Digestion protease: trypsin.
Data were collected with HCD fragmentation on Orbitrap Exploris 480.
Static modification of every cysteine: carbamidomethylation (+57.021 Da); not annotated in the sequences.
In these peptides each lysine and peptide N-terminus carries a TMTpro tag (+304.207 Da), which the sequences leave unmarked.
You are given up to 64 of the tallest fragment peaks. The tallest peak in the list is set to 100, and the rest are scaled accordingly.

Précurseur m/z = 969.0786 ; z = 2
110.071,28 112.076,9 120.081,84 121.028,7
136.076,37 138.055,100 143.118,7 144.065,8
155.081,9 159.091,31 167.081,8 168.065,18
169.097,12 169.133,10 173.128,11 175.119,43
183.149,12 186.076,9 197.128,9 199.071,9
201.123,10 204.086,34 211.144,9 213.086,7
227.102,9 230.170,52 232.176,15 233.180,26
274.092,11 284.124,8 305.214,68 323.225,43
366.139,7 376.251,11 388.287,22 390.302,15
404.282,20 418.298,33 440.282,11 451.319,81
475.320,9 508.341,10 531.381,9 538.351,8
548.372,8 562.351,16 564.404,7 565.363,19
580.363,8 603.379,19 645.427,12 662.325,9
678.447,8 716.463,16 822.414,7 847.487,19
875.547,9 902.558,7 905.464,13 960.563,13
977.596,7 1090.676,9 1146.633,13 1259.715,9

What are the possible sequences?
LLNSDLGELINK, 0.99

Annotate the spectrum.
305.214 = intact tag, 390.302 = a1, 418.298 = b1, 451.319 = y1, 531.381 = b2, 565.363 = y2, 645.427 = b3, 678.447 = y3, 847.487 = b5, 902.558 = y5-H2O, 960.563 = b6, 977.596 = y6, 1090.676 = y7, 1146.633 = b8, 1259.715 = b9

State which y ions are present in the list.
y1, y2, y3, y6 and y7.

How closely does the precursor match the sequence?
Using the theoretical m/z of 969.0818, one obtains an error of -3.3 ppm.

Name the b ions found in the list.
b1, b2, b3, b5, b6, b8 and b9.